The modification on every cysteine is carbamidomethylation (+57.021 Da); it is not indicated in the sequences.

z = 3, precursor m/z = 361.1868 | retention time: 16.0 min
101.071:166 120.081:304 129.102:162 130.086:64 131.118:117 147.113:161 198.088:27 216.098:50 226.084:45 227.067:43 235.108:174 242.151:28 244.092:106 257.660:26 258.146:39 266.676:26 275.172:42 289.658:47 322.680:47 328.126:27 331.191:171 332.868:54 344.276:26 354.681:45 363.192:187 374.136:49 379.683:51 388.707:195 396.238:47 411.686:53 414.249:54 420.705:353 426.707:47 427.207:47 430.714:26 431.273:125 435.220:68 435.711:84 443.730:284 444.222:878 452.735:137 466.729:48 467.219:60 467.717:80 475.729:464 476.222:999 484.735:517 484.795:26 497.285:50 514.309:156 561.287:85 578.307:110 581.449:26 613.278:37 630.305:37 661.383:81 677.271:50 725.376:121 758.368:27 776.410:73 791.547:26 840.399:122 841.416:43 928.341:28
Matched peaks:
mz,ion
147.11,y1
275.17,y2
431.27,y3
578.31,y4
289.66,y4++
725.38,y5
363.19,y5++
840.40,y6
420.71,y6++
484.74,y7++
242.15,b2
129.10,y1-H2O
130.09,y1-NH3
258.15,y2-NH3
414.25,y3-NH3
514.31,y4-CH4SO
561.29,y4-NH3
257.66,y4-CH4SO++
661.38,y5-CH4SO
331.19,y5-CH4SO++
354.68,y5-NH3++
776.41,y6-CH4SO
388.71,y6-CH4SO++
452.74,y7-CH4SO++
475.73,y7-H2O++
476.22,y7-NH3++
216.10,int. QD-CO
244.09,int. QD
101.07,immonium Q
120.08,immonium F
Candidate: IQDFM[Oxidation]RQK
Match confidence: confident, 99%
Not ruled out: n/a
Mods: oxidation on M5
Calculated monoisotopic mass: 1080.5386 Da
Share of listed intensity explained: 65%
Bonds covered: 7 of 7
Protein match: Beta-hexosaminidase subunit beta (HEXB, P07686)
Location: 367-374
Protein's organism: Homo sapiens
Measured neutral mass: 1080.539 Da

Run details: Sample organism: Homo sapiens. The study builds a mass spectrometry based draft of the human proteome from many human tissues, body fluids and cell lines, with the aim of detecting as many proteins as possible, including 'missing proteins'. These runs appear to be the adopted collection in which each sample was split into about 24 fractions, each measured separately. The sample was digested using trypsin. Fragmentation was carried out by HCD.